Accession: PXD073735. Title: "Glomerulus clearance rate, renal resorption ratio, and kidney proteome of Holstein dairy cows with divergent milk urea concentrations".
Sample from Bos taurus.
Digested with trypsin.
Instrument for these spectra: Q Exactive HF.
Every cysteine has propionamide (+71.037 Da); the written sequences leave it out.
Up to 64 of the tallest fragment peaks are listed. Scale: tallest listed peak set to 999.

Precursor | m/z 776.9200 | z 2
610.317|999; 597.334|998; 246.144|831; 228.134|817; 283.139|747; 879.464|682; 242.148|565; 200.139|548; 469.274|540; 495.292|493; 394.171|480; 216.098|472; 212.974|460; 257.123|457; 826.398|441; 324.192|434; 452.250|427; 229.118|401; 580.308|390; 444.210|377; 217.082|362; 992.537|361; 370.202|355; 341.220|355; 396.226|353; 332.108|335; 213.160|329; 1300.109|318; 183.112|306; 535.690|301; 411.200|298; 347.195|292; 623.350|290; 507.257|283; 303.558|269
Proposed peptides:
- QVLQQPGQLVDTNL [near certain]
Elemental formula: C67H113N19O23; Calculated mass: 1551.8257 Da; Mass error: -0.1 ppm; Bonds covered: 8 of 13; Order not fixed by the main ion series: Q1-V2, P6-Q8, V10-D11, N13-L14
Peaks accounted for:
200.139: a2
213.160: VL internal
216.098: TN internal
217.082: DT internal
228.134: b2
229.118: y2-NH3
242.148: LQ internal
246.144: y2
257.123: QQ internal
283.139: QPG internal
324.192: b3-NH3
341.220: b3
347.195: y3
396.226: PGQL internal
411.200: QQPG internal
444.210: y4-H2O
452.250: b4-NH3
469.274: b4
495.292: PGQLV internal
580.308: b5-NH3
597.334: b5
610.317: PGQLVD internal
879.464: b8
992.537: b9